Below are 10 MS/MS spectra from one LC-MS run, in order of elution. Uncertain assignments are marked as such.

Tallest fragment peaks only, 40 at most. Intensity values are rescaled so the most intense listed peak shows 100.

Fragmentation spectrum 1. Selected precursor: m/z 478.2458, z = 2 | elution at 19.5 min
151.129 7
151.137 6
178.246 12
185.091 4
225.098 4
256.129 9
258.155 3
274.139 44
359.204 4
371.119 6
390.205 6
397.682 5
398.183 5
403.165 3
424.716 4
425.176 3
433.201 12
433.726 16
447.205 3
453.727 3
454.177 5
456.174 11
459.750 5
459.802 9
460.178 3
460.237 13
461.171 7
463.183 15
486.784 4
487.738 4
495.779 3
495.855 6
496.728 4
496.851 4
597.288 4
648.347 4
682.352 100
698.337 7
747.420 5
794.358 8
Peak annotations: 274.139 -> y3 +PSA; 597.288 -> y6 +PPE; 698.337 -> y7 +T; 258.155 -> b2 +TR; 359.204 -> b3 +T; 682.352 -> b6 +PPE; 390.205 -> b7^2+ +P; 433.726 -> b8^2+ +S; 256.129 -> y3-H2O; 424.716 -> b8-H2O^2+; 185.091 -> internal-PS
Interpretation: TRTPPEPSA, confident
Error: -0.0 ppm
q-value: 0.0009

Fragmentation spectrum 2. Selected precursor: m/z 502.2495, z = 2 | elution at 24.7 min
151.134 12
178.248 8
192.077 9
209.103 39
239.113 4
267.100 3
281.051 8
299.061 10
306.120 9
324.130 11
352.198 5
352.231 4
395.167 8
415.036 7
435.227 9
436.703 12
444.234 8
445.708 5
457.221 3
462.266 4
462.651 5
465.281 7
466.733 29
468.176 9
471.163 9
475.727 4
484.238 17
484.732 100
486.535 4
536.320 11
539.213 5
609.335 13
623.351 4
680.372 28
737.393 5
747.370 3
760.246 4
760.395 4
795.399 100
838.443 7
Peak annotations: 267.100 -> y2 +TM[Oxidation]; 468.176 -> y4 +SN; 539.213 -> y5 +A; 239.113 -> b2 +TH; 352.198 -> b3 +I; 465.281 -> b4 +L; 536.320 -> b5 +A; 623.351 -> b6 +S; 737.393 -> b7 +N; 838.443 -> b8 +T; 747.370 -> y7-H2O
Interpretation: THILASNTM[Oxidation], probable
Error: +4.0 ppm
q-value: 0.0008
Another precursor seems to contribute: AHDAFRSSL (2+, m/z 502.25): 209.103 -> b2; 324.130 -> b3; 395.167 -> b4; 462.266 -> y4; 609.335 -> y5; 680.372 -> y6; 795.399 -> y7

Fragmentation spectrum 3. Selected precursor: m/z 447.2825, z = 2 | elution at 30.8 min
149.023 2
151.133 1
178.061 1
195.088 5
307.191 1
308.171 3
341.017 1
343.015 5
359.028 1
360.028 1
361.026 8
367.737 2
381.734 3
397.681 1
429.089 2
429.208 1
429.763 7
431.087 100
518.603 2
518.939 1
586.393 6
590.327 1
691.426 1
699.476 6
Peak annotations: 586.393 -> y6; 699.476 -> y7 +I; 195.088 -> b2 +GH; 308.171 -> b3 +I; 691.426 -> b7; 381.734 -> b8^2+ +A
Interpretation: GHIAKALAL, probable
Error: +1.1 ppm
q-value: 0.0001

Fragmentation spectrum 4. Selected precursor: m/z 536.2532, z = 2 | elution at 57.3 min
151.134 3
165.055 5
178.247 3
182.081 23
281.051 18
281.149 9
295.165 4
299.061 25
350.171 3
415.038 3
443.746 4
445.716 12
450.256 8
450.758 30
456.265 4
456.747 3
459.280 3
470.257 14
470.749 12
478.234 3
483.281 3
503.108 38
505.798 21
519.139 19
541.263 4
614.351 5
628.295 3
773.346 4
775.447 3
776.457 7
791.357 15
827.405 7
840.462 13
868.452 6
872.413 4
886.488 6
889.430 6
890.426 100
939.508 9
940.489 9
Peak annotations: 182.081 -> y1 +Y; 281.149 -> y2 +V; 541.263 -> b5; 628.295 -> b6 +S; 791.357 -> b7 +Y; 890.426 -> b8 +V; 773.346 -> b7-H2O; 872.413 -> b8-H2O; 350.171 -> internal-SYV
Interpretation: NPTDISYVY, confident
Error: -0.2 ppm
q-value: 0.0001

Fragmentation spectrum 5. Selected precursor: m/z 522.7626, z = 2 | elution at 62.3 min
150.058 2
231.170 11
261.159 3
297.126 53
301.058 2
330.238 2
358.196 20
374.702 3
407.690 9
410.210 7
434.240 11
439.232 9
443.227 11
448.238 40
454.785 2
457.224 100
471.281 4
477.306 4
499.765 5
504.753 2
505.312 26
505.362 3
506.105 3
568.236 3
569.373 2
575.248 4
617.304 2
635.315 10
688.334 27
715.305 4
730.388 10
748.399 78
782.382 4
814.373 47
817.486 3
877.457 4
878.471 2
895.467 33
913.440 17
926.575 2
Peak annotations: 150.058 -> y1 +M; 297.126 -> y2 +F; 410.210 -> y3 +I; 635.315 -> b6; 748.399 -> b7 +I; 374.702 -> b7^2+; 895.467 -> b8 +F; 448.238 -> b8^2+; 617.304 -> b6-H2O; 730.388 -> b7-H2O; 877.457 -> b8-H2O; 439.232 -> b8-H2O^2+; 261.159 -> internal-IF
Interpretation: EHAPSIIFM, probable
Error: -0.3 ppm
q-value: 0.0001

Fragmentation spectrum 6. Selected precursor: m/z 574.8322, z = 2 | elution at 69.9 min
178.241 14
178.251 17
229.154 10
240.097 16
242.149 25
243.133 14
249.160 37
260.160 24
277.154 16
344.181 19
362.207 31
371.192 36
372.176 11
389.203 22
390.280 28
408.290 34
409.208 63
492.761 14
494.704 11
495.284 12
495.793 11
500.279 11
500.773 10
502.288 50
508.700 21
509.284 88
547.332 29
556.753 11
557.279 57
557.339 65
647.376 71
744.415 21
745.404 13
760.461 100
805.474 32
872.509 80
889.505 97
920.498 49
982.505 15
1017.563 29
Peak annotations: 260.160 -> y2 +QL; 389.203 -> y3 +E; 502.288 -> y4 +L; 744.415 -> y6 +EI; 872.509 -> y7 +K; 277.154 -> b2 +YL; 647.376 -> b5 +KEI; 760.461 -> b6 +L; 889.505 -> b7 +E; 1017.563 -> b8 +Q; 509.284 -> b8^2+; 242.149 -> y2-H2O; 243.133 -> y2-NH3; 371.192 -> y3-H2O; 372.176 -> y3-NH3; 500.279 -> b8-H2O^2+; 500.773 -> b8-NH3^2+; 249.160 -> a2
Interpretation: YLKEILEQL, confident
Error: +0.8 ppm
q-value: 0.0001

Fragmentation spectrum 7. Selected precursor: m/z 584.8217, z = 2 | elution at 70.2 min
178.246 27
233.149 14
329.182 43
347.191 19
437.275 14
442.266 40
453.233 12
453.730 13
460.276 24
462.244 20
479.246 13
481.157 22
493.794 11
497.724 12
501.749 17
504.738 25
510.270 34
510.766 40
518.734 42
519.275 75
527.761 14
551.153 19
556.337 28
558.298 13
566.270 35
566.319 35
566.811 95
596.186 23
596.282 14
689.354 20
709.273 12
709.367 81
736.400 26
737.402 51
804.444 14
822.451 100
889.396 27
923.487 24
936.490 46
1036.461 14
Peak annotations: 233.149 -> y2 +TL; 347.191 -> y3 +N; 460.276 -> y4 +L; 596.282 -> b4; 709.367 -> b5 +I; 822.451 -> b6 +L; 936.490 -> b7 +N; 519.275 -> b8^2+ +T; 329.182 -> y3-H2O; 442.266 -> y4-H2O; 556.337 -> y5-NH3; 804.444 -> b6-H2O; 510.270 -> b8-H2O^2+; 510.766 -> b8-NH3^2+
Interpretation: ERFYILNTL, confident
Error: +0.0 ppm
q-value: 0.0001

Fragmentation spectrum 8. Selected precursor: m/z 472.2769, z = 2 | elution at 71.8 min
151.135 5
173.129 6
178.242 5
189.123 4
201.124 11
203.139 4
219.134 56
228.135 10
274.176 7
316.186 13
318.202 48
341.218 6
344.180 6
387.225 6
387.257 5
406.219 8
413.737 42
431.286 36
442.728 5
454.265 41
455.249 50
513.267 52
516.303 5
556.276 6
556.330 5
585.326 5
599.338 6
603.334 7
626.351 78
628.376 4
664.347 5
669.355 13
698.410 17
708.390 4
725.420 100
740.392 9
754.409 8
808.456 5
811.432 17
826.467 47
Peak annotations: 219.134 -> y2 +TV; 318.202 -> y3 +V; 431.286 -> y4 +I; 603.334 -> y6 +GD; 228.135 -> b2 +VQ; 341.218 -> b3 +I; 513.267 -> b5 +GD; 626.351 -> b6 +I; 725.420 -> b7 +V; 826.467 -> b8 +T; 201.124 -> y2-H2O; 585.326 -> y6-H2O; 698.410 -> y7-H2O; 708.390 -> b7-NH3; 808.456 -> b8-H2O
Interpretation: VQIGDIVTV, confident
Error: +0.7 ppm
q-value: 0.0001

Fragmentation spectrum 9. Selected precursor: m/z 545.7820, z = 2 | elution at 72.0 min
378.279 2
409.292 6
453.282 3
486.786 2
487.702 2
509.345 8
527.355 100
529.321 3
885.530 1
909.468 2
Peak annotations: 909.468 -> b8
Interpretation: VQRDAPLEY, possible

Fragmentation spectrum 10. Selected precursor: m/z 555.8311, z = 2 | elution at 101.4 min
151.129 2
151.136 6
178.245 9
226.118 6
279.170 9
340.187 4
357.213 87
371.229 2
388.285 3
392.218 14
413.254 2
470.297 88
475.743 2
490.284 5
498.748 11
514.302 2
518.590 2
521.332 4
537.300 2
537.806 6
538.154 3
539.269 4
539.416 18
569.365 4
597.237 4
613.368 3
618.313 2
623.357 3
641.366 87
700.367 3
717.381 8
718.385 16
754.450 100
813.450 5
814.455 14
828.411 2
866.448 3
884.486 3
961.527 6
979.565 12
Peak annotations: 357.213 -> y3 +PQL; 470.297 -> y4 +L; 569.365 -> y5 +V; 884.486 -> y7 +WE; 413.254 -> b3 +LLW; 641.366 -> b5 +EV; 754.450 -> b6 +L; 979.565 -> b8 +PQ; 340.187 -> y3-NH3; 623.357 -> b5-H2O; 613.368 -> a5; 226.118 -> internal-PQ
Interpretation: LLWEVLPQL, confident
Error: -0.8 ppm
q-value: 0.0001

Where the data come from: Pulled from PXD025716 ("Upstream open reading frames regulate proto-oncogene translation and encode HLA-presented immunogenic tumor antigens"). Sampled organism(s): Homo sapiens. Sample details: material: CD34-enriched hematopoietic progenitor cells from mobilized blood; clinical group: benign (no hematological malignancy); extract: HLA class I peptides (W6/32 immunoaffinity); method: nano-LC-MS/MS, Orbitrap Fusion Lumos, CID, positive. The peptides were not produced by a protease digestion step. Ion dissociation was performed by CID.